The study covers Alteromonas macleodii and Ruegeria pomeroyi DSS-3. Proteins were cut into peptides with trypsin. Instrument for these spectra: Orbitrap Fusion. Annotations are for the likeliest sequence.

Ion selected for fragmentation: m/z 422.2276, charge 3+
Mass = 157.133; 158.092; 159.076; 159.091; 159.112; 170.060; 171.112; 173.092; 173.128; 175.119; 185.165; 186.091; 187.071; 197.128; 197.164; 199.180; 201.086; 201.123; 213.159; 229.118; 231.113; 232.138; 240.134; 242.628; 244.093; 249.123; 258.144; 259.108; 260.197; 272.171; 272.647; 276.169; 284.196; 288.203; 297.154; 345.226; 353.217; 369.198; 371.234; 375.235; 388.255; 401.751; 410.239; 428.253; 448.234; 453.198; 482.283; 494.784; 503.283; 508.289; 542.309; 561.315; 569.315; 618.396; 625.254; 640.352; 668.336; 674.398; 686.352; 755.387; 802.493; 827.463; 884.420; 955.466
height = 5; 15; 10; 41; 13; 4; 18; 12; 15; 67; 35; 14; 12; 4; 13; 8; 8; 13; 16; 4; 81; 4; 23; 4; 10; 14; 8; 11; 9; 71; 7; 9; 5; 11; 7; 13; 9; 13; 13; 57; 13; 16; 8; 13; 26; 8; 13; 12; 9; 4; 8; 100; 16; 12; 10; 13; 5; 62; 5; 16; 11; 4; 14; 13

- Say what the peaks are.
  175.119 y1 +R, 288.203 y2 +L, 375.235 y3 +S, 561.315 y4 +W, 674.398 y5 +L, 802.493 y6 +K, 401.751 y6^2, 494.784 y8^2 +GE, 158.092 y1-NH3, 272.647 y4-NH3^2, 259.108 b2-H2O, 686.352 b6-H2O, 249.123 a2, 428.253 int(GEKL), 159.091 imm W

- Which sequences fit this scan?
  EFGEKLWSLR - 99%

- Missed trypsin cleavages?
  Missed cleavages: 1; C-terminal to K5.

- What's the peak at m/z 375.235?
  The ion y3 gives the peak at m/z 375.235; it corresponds to the last 3 residues (SLR), charge 1+.

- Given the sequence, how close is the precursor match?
  The computed m/z is 422.2277; the error is therefore -0.2 ppm.

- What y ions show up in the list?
  y1, y2, y3, y4, y5, y6 and y8.